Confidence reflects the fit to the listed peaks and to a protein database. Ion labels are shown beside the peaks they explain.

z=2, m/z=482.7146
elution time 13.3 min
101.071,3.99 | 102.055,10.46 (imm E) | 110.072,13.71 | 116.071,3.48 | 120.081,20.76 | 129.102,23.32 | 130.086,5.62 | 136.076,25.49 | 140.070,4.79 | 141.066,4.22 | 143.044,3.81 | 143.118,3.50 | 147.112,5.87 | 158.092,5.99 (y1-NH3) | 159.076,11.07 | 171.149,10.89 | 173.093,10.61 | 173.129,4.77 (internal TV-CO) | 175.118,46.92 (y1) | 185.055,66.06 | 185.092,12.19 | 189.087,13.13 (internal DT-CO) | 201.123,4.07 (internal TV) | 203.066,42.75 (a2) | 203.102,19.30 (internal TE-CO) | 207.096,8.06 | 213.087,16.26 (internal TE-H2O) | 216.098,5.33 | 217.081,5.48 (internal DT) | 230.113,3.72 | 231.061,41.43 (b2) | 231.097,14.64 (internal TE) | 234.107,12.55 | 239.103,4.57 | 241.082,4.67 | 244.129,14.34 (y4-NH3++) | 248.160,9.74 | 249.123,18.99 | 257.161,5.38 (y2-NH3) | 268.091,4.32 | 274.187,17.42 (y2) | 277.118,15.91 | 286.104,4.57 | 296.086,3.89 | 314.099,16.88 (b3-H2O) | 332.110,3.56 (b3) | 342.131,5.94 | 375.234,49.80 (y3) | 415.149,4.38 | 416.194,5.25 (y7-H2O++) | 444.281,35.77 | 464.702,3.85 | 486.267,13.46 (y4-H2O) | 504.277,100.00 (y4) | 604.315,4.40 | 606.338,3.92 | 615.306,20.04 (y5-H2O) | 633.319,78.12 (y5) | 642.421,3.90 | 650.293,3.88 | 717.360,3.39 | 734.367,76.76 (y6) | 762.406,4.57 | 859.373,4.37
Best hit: DDTEETVR
Posterior probability: 99%
Other contenders: none close
Chemical formula: C37H61N11O19 | Matched intensity: 61% | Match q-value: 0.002 | Residues the ladder does not order: none

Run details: Digestion enzyme: trypsin. Recorded on Q Exactive.